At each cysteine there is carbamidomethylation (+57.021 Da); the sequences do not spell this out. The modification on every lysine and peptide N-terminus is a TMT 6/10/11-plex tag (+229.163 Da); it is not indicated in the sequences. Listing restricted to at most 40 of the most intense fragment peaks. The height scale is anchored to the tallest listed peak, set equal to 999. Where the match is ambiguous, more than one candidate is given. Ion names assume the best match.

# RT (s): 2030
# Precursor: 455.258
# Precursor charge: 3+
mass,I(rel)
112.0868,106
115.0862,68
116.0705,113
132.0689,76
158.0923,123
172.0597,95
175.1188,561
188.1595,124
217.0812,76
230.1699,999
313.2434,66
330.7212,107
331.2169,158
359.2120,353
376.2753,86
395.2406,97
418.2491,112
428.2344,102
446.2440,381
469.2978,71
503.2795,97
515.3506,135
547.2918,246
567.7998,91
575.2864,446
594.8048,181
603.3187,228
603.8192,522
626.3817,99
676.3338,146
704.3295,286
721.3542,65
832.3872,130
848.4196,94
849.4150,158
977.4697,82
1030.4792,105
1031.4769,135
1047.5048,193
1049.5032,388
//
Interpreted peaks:
- imm. R-NH3, 112.0868
- y1-NH3, 158.0923
- y1, 175.1188
- int(SE), 217.0812
- whole tag, 230.1699
- y3++, 330.7212
- a1, 331.2169
- b1, 359.2120
- y4++, 395.2406
- a2, 418.2491
- b2-H2O, 428.2344
- b2, 446.2440
- y6++, 503.2795
- y2-NH3, 515.3506
- a3, 547.2918
- b3, 575.2864
- a4, 676.3338
- b4, 704.3295
- b5, 832.3872
Rank 1: ESEEQKR (confidence 99%)
Bond coverage: 6 of 6 | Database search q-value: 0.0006

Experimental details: The biological source of the sample is Homo sapiens. Experimental condition: strain: KKU-213; material: biliary tract cancer cells; extract: whole proteome. Enzyme: trypsin. Recorded on Q Exactive.